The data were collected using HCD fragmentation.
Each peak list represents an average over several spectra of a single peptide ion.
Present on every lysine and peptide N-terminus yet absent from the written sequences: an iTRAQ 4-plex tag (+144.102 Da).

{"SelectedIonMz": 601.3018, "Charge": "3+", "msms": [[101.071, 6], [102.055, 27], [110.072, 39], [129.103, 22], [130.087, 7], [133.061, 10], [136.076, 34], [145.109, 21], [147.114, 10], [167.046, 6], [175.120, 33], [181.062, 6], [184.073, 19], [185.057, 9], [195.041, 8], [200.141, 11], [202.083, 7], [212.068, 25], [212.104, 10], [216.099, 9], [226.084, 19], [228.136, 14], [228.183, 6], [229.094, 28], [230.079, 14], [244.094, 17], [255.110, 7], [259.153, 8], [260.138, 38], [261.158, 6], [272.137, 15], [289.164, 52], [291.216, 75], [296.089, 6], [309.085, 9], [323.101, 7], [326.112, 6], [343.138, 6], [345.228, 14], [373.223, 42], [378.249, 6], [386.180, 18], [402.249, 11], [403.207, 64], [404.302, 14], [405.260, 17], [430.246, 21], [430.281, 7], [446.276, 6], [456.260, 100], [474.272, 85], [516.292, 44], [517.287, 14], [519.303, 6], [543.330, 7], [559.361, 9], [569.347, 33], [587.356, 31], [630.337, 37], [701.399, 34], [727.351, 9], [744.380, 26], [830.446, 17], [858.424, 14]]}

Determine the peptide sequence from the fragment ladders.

At charge 3+, a precursor m/z of 601.3018 gives a neutral mass of 1800.884 Da.

From the C-terminus, the y series, with water plus one proton (19.018) as its origin:
y1 175.120: +156.102 = R
y2 289.164: +114.044 = N
y3 403.207: +114.043 = N
y4 516.292: +113.085 = L/I
y5 630.337: +114.045 = N
y6 744.380: +114.043 = N
y7 858.424: +114.044 = N
Remainder from the last y ion to MH+: 943.47 = a gap, not read here

Series: b; read from: N-terminus; start: a proton (1.007):
b1 260.138: +259.131 = D with the terminal +144.10
b2 373.223: +113.085 = L/I
b3 474.272: +101.049 = T
b4 587.356: +113.084 = L/I
b5 701.399: +114.043 = N
b6 830.446: +129.047 = E

Joining the ladders at b 830.446 and y 858.424: 114.03 = N

The peptide comes out as DITINENNNNINNR, calculated mass 1800.884 Da. Telling L from I takes more than these masses.

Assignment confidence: almost certain, 99%
Assignments: y1 175.120; y2 289.164; y3 403.207; y4 516.292; y5 630.337; y6 744.380; y7 858.424; b1 260.138; b2 373.223; b3 474.272; b4 587.356; b5 701.399; b6 830.446; y2-NH3 272.137; y3-NH3 386.180; y6-NH3 727.351; b3-H2O 456.260; b4-H2O 569.347; a2 345.228; a3 446.276; a4 559.361; int(IN-CO) 200.141; int(NE-CO) 216.099; int(NE-H2O) 226.084; int(IN) 228.136; int(NN) 229.094; int(NE) 244.094; int(NNN) 343.138; imm E 102.055; tag ion 145.109; y4 iso1 517.287